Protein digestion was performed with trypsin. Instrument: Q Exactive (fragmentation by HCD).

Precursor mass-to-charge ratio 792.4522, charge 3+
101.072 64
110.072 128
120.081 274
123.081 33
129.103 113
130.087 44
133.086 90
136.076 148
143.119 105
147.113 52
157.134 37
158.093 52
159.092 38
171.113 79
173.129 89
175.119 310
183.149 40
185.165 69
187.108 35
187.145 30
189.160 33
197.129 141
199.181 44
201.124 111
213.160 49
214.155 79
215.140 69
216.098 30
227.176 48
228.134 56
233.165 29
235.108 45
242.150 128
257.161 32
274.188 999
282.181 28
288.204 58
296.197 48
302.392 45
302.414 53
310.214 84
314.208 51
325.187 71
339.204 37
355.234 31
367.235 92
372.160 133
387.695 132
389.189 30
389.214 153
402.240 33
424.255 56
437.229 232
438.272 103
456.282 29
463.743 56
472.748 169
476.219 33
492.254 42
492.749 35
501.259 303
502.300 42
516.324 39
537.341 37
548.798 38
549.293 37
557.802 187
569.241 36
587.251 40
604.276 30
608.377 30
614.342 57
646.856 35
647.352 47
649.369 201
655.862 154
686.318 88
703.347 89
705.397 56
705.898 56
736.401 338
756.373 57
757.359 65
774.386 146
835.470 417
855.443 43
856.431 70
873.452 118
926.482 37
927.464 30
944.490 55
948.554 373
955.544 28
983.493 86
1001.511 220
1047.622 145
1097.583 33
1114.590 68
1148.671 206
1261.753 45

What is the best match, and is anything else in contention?
QLM[+15.9949]SQVAVAGLLTVLVSFLDVR - firm

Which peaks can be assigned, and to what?
y1 175.119; y2 274.188; y3 389.214; y4 502.300; y5 649.369; y5²⁺ 325.187; y6 736.401; y7 835.470; y8 948.554; y9 1047.622; y10 1148.671; y11 1261.753; b2 242.150; b3 389.189; b4 476.219; b5 604.276; b6 703.347; b7 774.386; b8 873.452; b9 944.490; b10 1001.511; b11 1114.590; y1-NH3 158.093; y2-NH3 257.161; b3-NH3 372.160; b5-NH3 587.251; b6-NH3 686.318; b7-H2O 756.373; b7-NH3 757.359; b8-H2O 855.443; b8-NH3 856.431; b9-H2O 926.482; b9-NH3 927.464; b10-H2O 983.493; a1 101.072; a2 214.155; internal VA-CO 143.119; internal VA 171.113; internal TV-CO 173.129; internal VL-CO 185.165; internal VS 187.108; internal LT-CO 187.145; internal LT-H2O 197.129; internal LL-CO 199.181; internal TV 201.124; internal VL 213.160; internal LT 215.140; internal SQ 216.098; internal LL 227.176; internal QV 228.134; internal SF 235.108; internal LTV-H2O 296.197; internal LTV 314.208; internal AGLL 355.234; imm F 120.081

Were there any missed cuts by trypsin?
Zero missed sites.

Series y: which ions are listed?
y1, y2, y3, y4, y5, y6, y7, y8, y9, y10 and y11.